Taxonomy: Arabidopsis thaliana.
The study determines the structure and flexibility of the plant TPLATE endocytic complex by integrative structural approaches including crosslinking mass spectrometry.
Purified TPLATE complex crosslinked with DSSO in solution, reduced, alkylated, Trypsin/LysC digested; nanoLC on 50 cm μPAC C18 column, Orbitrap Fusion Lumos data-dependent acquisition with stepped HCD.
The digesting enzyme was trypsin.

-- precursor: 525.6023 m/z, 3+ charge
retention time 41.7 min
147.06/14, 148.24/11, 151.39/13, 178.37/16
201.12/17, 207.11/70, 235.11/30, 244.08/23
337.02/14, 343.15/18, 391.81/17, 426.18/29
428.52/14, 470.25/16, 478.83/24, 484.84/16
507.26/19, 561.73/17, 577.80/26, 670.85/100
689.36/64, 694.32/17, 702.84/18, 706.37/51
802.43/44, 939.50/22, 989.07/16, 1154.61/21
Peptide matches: {"YASVNTHLGIEQSR": "90%"}
Modifications: none
Formula: C67H107N21O23
Calculated mass: 1573.7849 Da
Backbone bonds with an ion: 6 of 13
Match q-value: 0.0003
Measured neutral mass: 1573.785 Da
What each peak is: 689.36 -> y(6), 802.43 -> y(7) +L, 939.50 -> y(8) +H, 470.25 -> y(8)^2, 577.80 -> y(10)^2 +NT, 670.85 -> y(12)^2 +SV, 706.37 -> y(13)^2 +A, 235.11 -> b(2) +YA, 207.11 -> a(2)